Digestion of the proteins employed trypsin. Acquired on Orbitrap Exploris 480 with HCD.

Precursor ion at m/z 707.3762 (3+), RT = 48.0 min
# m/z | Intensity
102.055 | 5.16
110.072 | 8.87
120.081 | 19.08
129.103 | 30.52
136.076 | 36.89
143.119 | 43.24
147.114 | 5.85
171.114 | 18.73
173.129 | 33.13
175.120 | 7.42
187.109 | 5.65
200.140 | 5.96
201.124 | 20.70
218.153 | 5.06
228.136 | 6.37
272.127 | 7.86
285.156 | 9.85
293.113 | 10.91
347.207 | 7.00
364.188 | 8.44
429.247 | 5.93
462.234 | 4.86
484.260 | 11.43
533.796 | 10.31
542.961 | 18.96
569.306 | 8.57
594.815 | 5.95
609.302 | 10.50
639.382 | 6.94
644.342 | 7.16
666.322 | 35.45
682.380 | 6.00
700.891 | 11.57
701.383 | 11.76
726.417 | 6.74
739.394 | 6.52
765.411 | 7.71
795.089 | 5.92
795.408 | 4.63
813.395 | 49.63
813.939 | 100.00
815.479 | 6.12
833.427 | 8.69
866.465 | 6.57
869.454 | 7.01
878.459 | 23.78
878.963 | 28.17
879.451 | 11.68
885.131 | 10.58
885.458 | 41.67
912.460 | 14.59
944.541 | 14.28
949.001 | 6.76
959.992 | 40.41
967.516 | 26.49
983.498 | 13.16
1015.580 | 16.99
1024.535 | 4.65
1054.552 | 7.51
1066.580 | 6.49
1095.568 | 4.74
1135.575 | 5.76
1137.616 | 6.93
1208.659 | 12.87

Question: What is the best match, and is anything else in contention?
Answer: KPEDVIGLDVAAVFGFDTAR (confidence 99%)

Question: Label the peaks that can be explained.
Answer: 813.395 is y7 | 666.322 is y6 | 878.963 is b17-H2O++ isotope | 967.516 is b9 | 878.459 is b17-H2O++ | 120.081 is imm. F | 912.460 is y8 | 983.498 is y9 | 1208.659 is b12 | 701.383 is precursor-H2O+++ | 484.260 is b9++ | 609.302 is y5 | 533.796 is b10++ | 569.306 is b11++ | 175.120 is y1 | 347.207 is y3 | 1137.616 is b11 | 739.394 is b7 | 1066.580 is b10 | 682.380 is b6 | 102.055 is imm. E | 462.234 is y4

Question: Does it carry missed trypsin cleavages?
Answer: Count: 0.

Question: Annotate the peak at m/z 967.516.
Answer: m/z 967.516 = b9; the first 9 residues (KPEDVIGLD), charge 1+.

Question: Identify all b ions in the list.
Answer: b6, b7, b9, b10, b11 and b12.